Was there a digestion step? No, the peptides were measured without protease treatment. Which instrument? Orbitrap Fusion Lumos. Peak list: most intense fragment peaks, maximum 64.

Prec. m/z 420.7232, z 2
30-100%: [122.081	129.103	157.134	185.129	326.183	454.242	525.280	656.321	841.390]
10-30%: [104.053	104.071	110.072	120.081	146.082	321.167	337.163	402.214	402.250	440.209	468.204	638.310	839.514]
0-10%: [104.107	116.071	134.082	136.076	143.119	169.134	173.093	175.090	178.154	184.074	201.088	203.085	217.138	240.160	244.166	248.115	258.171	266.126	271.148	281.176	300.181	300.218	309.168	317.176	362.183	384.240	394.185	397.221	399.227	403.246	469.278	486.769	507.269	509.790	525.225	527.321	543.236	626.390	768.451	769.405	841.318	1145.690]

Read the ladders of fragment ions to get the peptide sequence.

The precursor is at m/z 420.7232, its charge is 2+, and its neutral mass is 839.432 Da.

y series read C-terminus first; origin at water plus a proton (19.018):
y(n) 326.183: +307.165 = residues not identified by this step
y(n) 397.221: +71.038 = A
y(n) 454.242: +57.021 = G
y(n) 525.280: +71.038 = A
y(n) 656.321: +131.041 = M
y(n) 769.405: +113.084 = L/I
Delta mass, final y ion to intact peptide (MH+): 71.03 = A

The steps fix ALMAGA<307.165>, where a mass stands for residues that they leave open. Mass does not tell L from I, so L stands for either.

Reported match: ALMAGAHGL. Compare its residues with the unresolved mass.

- HGL: calculated 307.164, observed 307.165
Peptide mass: 839.432 Da (calculated).

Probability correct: 99%
Peak assignments:
y3	326.183
y4	397.221
y5	454.242
y6	525.280
y7	656.321
y8	769.405
b2	185.129
a2	157.134
internal MA-CO	175.090
internal MA	203.085
internal GAH	266.126
internal AGAH	337.163
imm M	104.053
imm H	110.072